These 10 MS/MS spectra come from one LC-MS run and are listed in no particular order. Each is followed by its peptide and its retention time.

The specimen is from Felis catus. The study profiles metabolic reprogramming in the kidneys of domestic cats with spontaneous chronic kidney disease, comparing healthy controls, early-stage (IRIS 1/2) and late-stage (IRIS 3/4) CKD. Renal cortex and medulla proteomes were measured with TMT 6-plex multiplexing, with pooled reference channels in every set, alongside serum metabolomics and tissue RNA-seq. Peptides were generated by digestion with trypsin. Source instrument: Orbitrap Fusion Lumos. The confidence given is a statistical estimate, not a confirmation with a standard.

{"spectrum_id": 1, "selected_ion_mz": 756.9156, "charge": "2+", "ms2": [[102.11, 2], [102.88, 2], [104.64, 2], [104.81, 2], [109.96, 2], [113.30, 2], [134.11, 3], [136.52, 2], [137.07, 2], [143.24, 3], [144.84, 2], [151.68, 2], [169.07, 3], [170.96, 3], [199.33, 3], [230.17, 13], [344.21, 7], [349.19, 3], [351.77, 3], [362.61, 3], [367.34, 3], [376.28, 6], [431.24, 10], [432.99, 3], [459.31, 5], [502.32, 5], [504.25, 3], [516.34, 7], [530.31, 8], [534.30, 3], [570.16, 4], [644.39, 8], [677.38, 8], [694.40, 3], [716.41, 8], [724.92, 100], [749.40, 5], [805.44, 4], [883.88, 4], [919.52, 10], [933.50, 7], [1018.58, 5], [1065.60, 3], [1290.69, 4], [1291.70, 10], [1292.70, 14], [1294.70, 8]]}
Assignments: 376.28 y(1), 344.21 b(1), 431.24 b(2), 530.31 b(3), 677.38 b(4), 805.44 b(5), 933.50 b(6), 459.31 y(2)-CH4SO, 516.34 y(3)-CH4SO, 644.39 y(4)-CH4SO, 919.52 y(6)-CH4SO, 1018.58 y(7)-CH4SO, 502.32 a(3), 724.92 prec-CH4SO++, 230.17 tag ion
Proposed sequence: [TMT6plex]-NSVFQQGM[Oxidation]K[TMT6plex], 99%
Eluted at 32.0 min

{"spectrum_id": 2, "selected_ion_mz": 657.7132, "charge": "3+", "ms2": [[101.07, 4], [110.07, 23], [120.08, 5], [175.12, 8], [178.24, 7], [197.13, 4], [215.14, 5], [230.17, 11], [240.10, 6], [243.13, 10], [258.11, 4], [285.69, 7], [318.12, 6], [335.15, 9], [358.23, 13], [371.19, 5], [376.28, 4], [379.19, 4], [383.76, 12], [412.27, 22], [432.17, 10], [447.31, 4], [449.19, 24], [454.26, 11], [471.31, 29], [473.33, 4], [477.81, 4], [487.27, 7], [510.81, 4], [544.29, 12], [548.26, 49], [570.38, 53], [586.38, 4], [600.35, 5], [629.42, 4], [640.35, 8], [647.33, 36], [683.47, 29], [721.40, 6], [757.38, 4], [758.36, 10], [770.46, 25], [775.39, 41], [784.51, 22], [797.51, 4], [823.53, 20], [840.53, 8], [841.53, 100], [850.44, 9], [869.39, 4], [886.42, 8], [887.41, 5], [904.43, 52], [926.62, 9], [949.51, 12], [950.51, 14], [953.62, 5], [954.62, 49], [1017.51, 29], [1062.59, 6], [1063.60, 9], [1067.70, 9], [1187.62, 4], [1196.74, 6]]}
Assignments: 175.12 y(1), 335.15 y(2), 449.19 y(3), 548.26 y(4), 647.33 y(5), 775.39 y(6), 904.43 y(7), 1017.51 y(8), 1187.62 y(10), 358.23 b(1), 471.31 b(2), 570.38 b(3), 683.47 b(4), 784.51 b(5), 841.53 b(6), 954.62 b(7), 1067.70 b(8), 1196.74 b(9), 318.12 y(2)-NH3, 432.17 y(3)-NH3, 758.36 y(6)-NH3, 886.42 y(7)-H2O, 887.41 y(7)-NH3, 823.53 b(6)-H2O, 926.62 a(7), 197.13 int(LT-H2O), 215.14 int(LT), 240.10 int(EQ-H2O), 243.13 int(LE), 258.11 int(EQ), 371.19 int(LEQ), 101.07 Imm-Q, 230.17 tag ion
Proposed sequence: [TMT6plex]-QIVLTGILEQVVNC[Carbamidomethyl]R, 99%
Eluted at 152.6 min

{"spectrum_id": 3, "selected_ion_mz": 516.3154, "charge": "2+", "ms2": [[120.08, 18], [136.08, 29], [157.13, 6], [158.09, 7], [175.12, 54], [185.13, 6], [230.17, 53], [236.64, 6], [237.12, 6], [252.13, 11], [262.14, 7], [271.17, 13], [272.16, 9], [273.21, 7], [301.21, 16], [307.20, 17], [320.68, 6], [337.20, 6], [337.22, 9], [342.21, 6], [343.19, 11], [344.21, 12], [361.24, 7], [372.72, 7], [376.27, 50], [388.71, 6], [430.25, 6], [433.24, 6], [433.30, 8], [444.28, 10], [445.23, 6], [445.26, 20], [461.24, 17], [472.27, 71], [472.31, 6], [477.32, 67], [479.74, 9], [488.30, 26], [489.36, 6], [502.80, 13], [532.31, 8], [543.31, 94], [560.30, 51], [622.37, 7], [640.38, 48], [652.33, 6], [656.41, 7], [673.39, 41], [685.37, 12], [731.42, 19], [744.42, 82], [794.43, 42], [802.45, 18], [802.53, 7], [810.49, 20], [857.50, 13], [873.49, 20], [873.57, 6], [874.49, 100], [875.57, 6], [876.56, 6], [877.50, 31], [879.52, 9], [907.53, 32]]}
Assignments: 175.12 y(1), 731.42 y(6), 301.21 b(1), 461.24 b(2), 560.30 b(3), 673.39 b(4), 744.42 b(5), 857.50 b(6), 158.09 y(1)-NH3, 271.17 y(2)-NH3, 342.21 y(3)-NH3, 273.21 a(1), 433.24 a(2), 532.31 a(3), 230.17 tag ion
Proposed sequence: [TMT6plex]-AC[Carbamidomethyl]VIAIR, 99%
Further peaks fit a co-eluting peptide: [TMT6plex]-NQAPPGLYTK[TMT6plex], 3+, precursor 516.30. Ions: 376.27 y(1), 472.27 b(2), 477.32 y(2), 543.31 b(3), 640.38 y(3), 794.43 b(6), 810.49 y(5)
Eluted at 44.0 min

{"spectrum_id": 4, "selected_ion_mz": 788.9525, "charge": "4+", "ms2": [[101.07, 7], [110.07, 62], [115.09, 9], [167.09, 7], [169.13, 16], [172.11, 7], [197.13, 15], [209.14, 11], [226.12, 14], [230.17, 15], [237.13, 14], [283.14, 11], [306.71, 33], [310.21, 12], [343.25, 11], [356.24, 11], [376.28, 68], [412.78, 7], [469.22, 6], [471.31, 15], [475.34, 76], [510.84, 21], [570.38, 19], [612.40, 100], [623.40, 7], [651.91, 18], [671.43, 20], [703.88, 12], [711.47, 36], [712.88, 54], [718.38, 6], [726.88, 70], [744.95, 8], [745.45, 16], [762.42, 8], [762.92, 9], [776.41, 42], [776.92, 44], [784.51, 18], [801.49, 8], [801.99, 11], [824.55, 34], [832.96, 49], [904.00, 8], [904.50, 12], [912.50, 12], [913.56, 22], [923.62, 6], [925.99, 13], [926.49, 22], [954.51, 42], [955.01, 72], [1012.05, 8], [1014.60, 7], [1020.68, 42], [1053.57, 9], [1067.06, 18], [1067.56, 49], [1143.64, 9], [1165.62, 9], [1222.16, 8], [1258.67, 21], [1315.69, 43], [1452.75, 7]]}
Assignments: 376.28 y(1), 475.34 y(2), 612.40 y(3), 306.71 y(3)++, 711.47 y(4), 356.24 y(4)++, 824.55 y(5), 412.78 y(5)++, 923.62 y(6), 1020.68 y(7), 510.84 y(7)++, 623.40 y(9)++, 651.91 y(10)++, 744.95 y(11)++, 801.49 y(12)++, 343.25 b(1), 471.31 b(2), 570.38 b(3), 671.43 b(4), 784.51 b(5), 913.56 b(6), 1014.60 b(7), 1143.64 b(8), 1258.67 b(9), 1315.69 b(10), 1452.75 b(11), 726.88 b(11)++, 776.41 b(12)++, 832.96 b(13)++, 925.99 b(14)++, 954.51 b(15)++, 1067.06 b(17)++, 169.13 int(PV-CO), 197.13 int(PV), 209.14 int(HV-CO), 226.12 int(PQ), 237.13 int(HV), 283.14 int(GPQ), 310.21 int(PVL), 469.22 int(WGPQ), 101.07 Imm-Q, 110.07 Imm-H, 230.17 tag ion, 776.92 b(12)++ M+1, 801.99 y(12)++ M+1, 926.49 b(14)++ M+1, 955.01 b(15)++ M+1
Proposed sequence: [TMT6plex]-LQVTLETEDGHVLWGPQPVLVHVK[TMT6plex], 99%
Eluted at 135.7 min

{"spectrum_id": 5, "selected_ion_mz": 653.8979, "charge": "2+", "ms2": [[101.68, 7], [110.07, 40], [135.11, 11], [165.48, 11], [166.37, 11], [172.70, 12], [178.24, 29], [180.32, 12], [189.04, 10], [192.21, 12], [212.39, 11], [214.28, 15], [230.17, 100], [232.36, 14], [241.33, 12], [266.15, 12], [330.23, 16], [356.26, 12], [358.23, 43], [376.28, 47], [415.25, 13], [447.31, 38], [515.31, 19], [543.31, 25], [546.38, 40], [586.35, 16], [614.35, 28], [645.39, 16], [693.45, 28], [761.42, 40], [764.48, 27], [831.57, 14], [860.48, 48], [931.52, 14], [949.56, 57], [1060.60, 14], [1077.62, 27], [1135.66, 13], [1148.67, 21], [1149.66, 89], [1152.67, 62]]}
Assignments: 376.28 y(1), 447.31 y(2), 546.38 y(3), 693.45 y(4), 764.48 y(5), 949.56 y(7), 358.23 b(1), 415.25 b(2), 543.31 b(3), 614.35 b(4), 761.42 b(5), 860.48 b(6), 931.52 b(7), 330.23 a(1), 515.31 a(3), 586.35 a(4), 645.39 prec-NH3++, 230.17 tag ion
Proposed sequence: [TMT6plex]-QGQAFVAK[TMT6plex], 99%
Eluted at 32.6 min

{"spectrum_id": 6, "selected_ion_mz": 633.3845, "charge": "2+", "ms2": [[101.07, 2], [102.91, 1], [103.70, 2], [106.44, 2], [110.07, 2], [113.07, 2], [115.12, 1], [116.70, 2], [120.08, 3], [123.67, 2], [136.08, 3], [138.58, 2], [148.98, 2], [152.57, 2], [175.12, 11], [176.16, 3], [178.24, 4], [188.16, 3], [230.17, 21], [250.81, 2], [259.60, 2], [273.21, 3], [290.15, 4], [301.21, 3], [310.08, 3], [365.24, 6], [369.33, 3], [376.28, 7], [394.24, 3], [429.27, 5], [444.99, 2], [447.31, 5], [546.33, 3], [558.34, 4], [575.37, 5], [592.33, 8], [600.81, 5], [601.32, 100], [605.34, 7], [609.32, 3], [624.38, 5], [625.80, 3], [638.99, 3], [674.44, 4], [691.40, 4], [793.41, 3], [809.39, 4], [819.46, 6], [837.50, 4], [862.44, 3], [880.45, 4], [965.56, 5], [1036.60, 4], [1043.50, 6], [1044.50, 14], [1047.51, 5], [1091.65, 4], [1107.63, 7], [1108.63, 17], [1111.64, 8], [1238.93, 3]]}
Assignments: 376.28 y(1), 447.31 y(2), 575.37 y(3), 674.44 y(4), 837.50 y(5), 965.56 y(6), 301.21 b(1), 429.27 b(2), 592.33 b(3), 691.40 b(4), 819.46 b(5), 558.34 y(3)-NH3, 273.21 a(1), 624.38 prec-H2O++, 101.07 Imm-Q, 136.08 Imm-Y, 230.17 tag ion
Proposed sequence: [TMT6plex]-AQYVQAK[TMT6plex], 99%
Eluted at 26.6 min

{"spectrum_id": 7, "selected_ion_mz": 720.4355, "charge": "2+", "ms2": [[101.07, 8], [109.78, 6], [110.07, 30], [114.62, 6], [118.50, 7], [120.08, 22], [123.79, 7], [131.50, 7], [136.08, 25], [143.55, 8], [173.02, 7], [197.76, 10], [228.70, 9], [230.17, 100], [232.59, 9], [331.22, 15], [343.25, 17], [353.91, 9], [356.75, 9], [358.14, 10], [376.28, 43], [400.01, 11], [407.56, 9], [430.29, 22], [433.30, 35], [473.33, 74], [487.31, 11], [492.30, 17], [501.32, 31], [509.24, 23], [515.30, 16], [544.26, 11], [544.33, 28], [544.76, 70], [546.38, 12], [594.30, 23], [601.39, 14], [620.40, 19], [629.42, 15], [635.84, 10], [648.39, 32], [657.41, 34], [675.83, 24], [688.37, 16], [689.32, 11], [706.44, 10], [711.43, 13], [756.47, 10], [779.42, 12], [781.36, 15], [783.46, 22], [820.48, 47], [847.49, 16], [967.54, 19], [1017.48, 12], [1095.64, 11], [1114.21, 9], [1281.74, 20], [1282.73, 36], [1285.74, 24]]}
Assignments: 376.28 y(1), 473.33 y(2), 620.40 y(3), 783.46 y(4), 331.22 b(1), 430.29 b(2), 544.33 b(3), 657.41 b(4), 820.48 b(5), 967.54 b(6), 629.42 a(4), 711.43 prec-H2O++, 120.08 Imm-F, 136.08 Imm-Y, 230.17 tag ion
Proposed sequence: [TMT6plex]-TVNIYFPK[TMT6plex], 99%
Eluted at 113.1 min

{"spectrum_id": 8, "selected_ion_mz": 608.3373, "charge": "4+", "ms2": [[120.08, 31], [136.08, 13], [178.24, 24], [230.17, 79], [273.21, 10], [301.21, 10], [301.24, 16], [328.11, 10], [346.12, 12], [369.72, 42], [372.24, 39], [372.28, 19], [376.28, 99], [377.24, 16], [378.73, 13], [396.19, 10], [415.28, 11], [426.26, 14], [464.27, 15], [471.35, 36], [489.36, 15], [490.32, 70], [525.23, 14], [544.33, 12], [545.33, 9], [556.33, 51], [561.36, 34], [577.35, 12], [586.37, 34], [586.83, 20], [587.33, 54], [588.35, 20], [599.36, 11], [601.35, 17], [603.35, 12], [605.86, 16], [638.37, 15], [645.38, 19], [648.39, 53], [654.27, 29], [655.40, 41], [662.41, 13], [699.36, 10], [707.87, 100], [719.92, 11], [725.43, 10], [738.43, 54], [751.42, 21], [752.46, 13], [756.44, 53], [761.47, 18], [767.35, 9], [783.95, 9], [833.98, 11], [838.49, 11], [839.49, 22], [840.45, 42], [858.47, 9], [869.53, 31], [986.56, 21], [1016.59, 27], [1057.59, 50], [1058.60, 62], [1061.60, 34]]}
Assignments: 376.28 y(1), 490.32 y(2), 561.36 y(3), 648.39 y(4), 761.47 y(5), 707.87 y(11)++, 301.21 b(1), 372.24 b(2), 556.33 b(4), 655.40 b(5), 756.44 b(6), 869.53 b(7), 1016.59 b(8), 544.33 y(3)-NH3, 699.36 y(11)-NH3++, 738.43 b(6)-H2O, 273.21 a(1), 396.19 int(PPSN), 525.23 int(PPSNE), 654.27 int(PPSNEE), 120.08 Imm-F, 230.17 tag ion
Proposed sequence: [TMT6plex]-AAPSVTLFPPSNEELSANK[TMT6plex], 99%
Eluted at 124.4 min

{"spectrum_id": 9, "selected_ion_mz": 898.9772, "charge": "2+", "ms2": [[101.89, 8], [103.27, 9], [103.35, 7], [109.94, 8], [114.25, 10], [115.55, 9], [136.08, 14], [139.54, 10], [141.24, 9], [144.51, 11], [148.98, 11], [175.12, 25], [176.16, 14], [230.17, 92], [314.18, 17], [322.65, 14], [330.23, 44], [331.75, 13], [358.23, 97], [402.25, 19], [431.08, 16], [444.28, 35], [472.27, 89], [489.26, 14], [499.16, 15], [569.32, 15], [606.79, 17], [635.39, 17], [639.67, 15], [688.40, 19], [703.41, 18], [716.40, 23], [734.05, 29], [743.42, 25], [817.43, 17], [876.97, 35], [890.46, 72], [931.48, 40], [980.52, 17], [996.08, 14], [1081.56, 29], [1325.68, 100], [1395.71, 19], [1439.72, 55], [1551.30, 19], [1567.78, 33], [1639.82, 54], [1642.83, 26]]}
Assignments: 175.12 y(1), 402.25 y(4), 703.41 y(7), 980.52 y(9), 1081.56 y(10), 1325.68 y(12), 1439.72 y(13), 358.23 b(1), 472.27 b(2), 569.32 b(3), 716.40 b(4), 817.43 b(5), 931.48 b(6), 1395.71 b(10), 314.18 y(3)-NH3, 330.23 a(1), 444.28 a(2), 688.40 a(4), 890.46 prec-NH3++, 136.08 Imm-Y, 230.17 tag ion
Proposed sequence: [TMT6plex]-QNPFTNYTTVAGVR, 99%
Eluted at 97.9 min

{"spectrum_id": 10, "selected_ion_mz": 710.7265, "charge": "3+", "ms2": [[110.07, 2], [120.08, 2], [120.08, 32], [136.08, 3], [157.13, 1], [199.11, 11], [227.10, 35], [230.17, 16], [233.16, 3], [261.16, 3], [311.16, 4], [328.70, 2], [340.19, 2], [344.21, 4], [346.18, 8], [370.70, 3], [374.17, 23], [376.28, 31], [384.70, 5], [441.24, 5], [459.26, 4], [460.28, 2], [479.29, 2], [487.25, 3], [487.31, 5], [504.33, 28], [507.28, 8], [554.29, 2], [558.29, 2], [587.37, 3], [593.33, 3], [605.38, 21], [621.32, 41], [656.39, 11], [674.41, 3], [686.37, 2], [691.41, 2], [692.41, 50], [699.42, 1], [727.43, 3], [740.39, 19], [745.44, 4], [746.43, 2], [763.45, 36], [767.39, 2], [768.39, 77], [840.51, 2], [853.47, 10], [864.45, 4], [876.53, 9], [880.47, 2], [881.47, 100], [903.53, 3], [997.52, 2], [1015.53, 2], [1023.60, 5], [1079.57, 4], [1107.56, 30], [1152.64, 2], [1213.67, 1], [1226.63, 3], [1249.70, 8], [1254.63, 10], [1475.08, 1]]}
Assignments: 376.28 y(1), 504.33 y(2), 605.38 y(3), 692.41 y(4), 763.45 y(5), 876.53 y(6), 1023.60 y(7), 1152.64 y(8), 1249.70 y(9), 344.21 b(1), 507.28 b(2), 621.32 b(3), 768.39 b(4), 881.47 b(5), 1107.56 b(7), 1254.63 b(8), 487.31 y(2)-NH3, 587.37 y(3)-H2O, 674.41 y(4)-H2O, 745.44 y(5)-H2O, 746.43 y(5)-NH3, 864.45 b(5)-NH3, 479.29 a(2), 593.33 a(3), 740.39 a(4), 853.47 a(5), 1079.57 a(7), 1226.63 a(8), 199.11 int(PE-CO), 227.10 int(PE), 233.16 int(FL-CO), 261.16 int(FL), 340.19 int(LPE), 374.17 int(PEF), 487.25 int(FLPE), 558.29 int(PEFLA), 120.08 Imm-F, 136.08 Imm-Y, 230.17 tag ion
Proposed sequence: [TMT6plex]-NYNFLPEFLASTQK[TMT6plex], 99%
Eluted at 148.3 min